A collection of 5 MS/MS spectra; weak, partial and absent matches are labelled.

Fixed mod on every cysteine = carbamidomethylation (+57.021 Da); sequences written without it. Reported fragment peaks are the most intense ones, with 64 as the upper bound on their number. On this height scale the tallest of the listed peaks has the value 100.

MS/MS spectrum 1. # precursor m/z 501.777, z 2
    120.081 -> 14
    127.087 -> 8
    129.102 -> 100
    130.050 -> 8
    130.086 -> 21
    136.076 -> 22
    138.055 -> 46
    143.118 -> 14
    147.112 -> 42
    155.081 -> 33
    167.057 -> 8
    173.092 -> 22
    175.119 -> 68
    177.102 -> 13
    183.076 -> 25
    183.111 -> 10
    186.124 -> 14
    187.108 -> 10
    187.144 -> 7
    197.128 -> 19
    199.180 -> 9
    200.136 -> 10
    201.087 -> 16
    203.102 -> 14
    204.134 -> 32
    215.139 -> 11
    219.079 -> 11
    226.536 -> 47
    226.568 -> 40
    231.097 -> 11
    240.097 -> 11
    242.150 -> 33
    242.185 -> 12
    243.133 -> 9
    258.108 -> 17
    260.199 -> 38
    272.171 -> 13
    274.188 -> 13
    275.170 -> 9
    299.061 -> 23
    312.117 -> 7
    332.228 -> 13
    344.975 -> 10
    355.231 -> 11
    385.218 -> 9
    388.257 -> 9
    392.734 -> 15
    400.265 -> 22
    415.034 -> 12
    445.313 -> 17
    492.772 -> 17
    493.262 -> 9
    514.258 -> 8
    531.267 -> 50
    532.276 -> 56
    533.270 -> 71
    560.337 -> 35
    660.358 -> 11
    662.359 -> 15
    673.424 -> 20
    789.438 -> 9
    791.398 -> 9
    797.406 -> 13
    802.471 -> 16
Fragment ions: {"129.102": "y1-H2O", "130.086": "y1-NH3", "147.112": "y1", "173.092": "a2", "183.076": "b2-H2O", "186.124": "y2-H2O", "187.108": "y2-NH3", "201.087": "b2", "204.134": "y2", "312.117": "b3-H2O", "332.228": "y3", "392.734": "y7-H2O 2+", "445.313": "y4", "492.772": "prec-H2O 2+", "493.262": "prec-NH3 2+", "560.337": "y5", "673.424": "y6", "802.471": "y7"}
Candidate: EAEIDIKGK
Chance of being right: 0.99
Close rivals: n/a

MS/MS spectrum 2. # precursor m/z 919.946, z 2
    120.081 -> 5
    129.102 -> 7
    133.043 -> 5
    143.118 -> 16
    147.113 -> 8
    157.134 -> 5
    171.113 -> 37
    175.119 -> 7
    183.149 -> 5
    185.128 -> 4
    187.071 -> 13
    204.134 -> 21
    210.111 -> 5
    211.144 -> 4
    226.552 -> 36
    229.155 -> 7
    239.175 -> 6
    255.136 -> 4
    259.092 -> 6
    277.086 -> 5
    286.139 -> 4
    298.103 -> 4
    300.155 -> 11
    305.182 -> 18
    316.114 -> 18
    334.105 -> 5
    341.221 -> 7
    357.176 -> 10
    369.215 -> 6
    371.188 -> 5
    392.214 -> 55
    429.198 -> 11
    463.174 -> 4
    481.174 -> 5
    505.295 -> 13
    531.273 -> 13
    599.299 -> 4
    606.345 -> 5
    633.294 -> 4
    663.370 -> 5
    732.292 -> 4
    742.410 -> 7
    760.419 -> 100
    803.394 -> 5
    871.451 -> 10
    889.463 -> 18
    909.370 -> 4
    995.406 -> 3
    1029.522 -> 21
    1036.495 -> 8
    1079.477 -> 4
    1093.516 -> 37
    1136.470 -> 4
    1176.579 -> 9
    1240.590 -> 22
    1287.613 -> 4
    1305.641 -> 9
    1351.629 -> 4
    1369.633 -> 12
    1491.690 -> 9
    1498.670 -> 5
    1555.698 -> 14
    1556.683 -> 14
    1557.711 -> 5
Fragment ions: {"120.081": "immonium F", "129.102": "y1-H2O", "143.118": "a2", "147.113": "y1", "157.134": "int(AI-CO)", "171.113": "b2", "185.128": "int(AI)", "187.071": "int(GE)", "204.134": "y2", "259.092": "int(EE)", "277.086": "int(M(+15.99)E)", "298.103": "int(GEE-H2O)", "300.155": "int(IGE)", "305.182": "y3", "316.114": "int(GEE)", "334.105": "int(GM(+15.99)E)", "341.221": "b4", "369.215": "int(PGTI)", "392.214": "y4", "429.198": "int(IGEE)", "481.174": "int(EFGM(+15.99))", "505.295": "y5", "599.299": "b6", "606.345": "y6", "663.370": "y7", "742.410": "y8-H2O", "760.419": "y8", "803.394": "b8", "871.451": "y9-H2O", "889.463": "y9", "1029.522": "y11-CH4SO", "1036.495": "y10", "1079.477": "b10", "1093.516": "y11", "1240.590": "y12", "1351.629": "y13-H2O", "1369.633": "y13", "1491.690": "y15-CH4SO", "1498.670": "y14", "1555.698": "y15"}
Candidate: VAIGEEFGM(+15.99)EPGTISTGK
Chance of being right: 0.99
Close rivals: n/a

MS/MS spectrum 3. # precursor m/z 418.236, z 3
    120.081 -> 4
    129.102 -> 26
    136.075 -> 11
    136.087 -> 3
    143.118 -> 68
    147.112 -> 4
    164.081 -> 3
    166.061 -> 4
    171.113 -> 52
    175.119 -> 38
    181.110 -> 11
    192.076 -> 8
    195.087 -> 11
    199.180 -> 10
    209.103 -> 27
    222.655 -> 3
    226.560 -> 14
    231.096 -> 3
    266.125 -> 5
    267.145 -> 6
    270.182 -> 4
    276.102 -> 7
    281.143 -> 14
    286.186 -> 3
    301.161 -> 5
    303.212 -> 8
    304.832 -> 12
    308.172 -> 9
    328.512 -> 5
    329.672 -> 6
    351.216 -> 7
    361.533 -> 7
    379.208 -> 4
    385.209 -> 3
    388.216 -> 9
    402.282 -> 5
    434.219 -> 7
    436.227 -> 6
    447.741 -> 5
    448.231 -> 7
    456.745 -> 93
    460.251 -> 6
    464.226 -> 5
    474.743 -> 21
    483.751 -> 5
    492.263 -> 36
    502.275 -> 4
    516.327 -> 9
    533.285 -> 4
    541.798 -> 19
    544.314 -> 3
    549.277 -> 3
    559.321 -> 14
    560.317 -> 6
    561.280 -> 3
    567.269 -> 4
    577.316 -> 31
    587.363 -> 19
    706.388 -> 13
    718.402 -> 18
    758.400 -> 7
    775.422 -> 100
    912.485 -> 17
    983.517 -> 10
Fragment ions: {"143.118": "a2", "171.113": "b2", "175.119": "y1", "181.110": "int(AH-CO)", "195.087": "int(HG)", "209.103": "int(AH)", "266.125": "int(AHG)", "270.182": "b3", "286.186": "y2-NH3", "303.212": "y2", "308.172": "int(VAH)", "328.512": "y9 3+", "361.533": "y10 3+", "379.208": "int(AVAH)", "388.216": "y7 2+", "402.282": "y3", "448.231": "y8-NH3 2+", "456.745": "y8 2+", "483.751": "y9-NH3 2+", "492.263": "y9 2+", "516.327": "y4", "533.285": "y10-NH3 2+", "541.798": "y10 2+", "577.316": "y11 2+", "587.363": "y5", "718.402": "y6", "758.400": "y7-NH3", "775.422": "y7", "912.485": "y8", "983.517": "y9"}
Candidate: VAVAHGMANVKR
Chance of being right: 0.99
Close rivals: n/a

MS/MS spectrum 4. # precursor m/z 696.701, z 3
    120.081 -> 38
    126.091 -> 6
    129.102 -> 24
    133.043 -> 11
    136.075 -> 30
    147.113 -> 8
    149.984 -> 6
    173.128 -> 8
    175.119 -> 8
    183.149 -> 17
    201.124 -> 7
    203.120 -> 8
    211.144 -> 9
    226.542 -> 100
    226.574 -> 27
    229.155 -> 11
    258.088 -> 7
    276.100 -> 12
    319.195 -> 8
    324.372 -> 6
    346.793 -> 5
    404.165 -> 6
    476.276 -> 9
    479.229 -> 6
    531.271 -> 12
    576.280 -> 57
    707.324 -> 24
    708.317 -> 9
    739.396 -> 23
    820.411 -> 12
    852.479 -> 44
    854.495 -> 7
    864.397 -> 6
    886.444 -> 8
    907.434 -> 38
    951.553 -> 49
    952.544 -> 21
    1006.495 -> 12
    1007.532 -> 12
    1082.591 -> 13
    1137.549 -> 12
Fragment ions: {"129.102": "y1-H2O", "133.043": "immonium C(cam)", "147.113": "y1", "201.124": "y2-NH3", "258.088": "int(PC)", "319.195": "y3", "476.276": "b9 2+", "479.229": "y4", "576.280": "y5", "707.324": "y6", "739.396": "b7", "820.411": "y7", "852.479": "b8", "907.434": "y8", "951.553": "b9", "1006.495": "y9", "1082.591": "b10", "1137.549": "y10"}
Candidate: IGVKPEDIVMVSIMPCTAK
Chance of being right: 0.99
Close rivals: n/a

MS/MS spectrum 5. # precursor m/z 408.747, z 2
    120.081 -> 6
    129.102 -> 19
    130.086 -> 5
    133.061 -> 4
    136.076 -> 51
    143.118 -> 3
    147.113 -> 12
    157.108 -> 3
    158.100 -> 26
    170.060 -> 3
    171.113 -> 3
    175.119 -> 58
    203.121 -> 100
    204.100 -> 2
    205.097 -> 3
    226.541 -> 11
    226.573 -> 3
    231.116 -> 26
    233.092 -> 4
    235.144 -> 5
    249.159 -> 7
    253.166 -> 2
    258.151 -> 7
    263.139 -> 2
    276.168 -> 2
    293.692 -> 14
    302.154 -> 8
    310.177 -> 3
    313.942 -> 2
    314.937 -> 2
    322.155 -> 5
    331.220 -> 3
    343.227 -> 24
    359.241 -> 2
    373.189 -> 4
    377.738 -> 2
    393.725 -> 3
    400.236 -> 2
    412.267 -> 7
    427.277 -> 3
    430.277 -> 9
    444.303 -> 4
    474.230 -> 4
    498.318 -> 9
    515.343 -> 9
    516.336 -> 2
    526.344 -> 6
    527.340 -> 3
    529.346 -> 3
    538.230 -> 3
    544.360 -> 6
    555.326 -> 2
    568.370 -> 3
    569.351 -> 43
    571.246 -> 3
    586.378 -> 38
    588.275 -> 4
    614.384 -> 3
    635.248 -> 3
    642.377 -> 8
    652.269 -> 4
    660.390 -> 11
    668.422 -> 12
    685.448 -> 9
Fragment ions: {"143.118": "int(VA-CO)", "157.108": "y1-H2O", "171.113": "int(VA)", "175.119": "y1", "203.121": "a2", "231.116": "b2", "293.692": "y5 2+", "302.154": "b3", "331.220": "y2", "343.227": "y6 2+", "373.189": "b4", "400.236": "prec-NH3 2+", "412.267": "int(AAIR)", "427.277": "y3-NH3", "444.303": "y3", "498.318": "y4-NH3", "515.343": "y4", "569.351": "y5-NH3", "586.378": "y5", "614.384": "a6", "642.377": "b6", "668.422": "y6-NH3", "685.448": "y6"}
Candidate: MVAAIRR
Chance of being right: 0.50
Close rivals: MVAALRR (prob. 0.50)

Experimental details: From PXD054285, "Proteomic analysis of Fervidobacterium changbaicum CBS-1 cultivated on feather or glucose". The sample under study is from Fervidobacterium changbaicum. Experimental condition: strain: CBS-1; genome: CP026721. Protease: trypsin. Instrument | Orbitrap Exploris 480.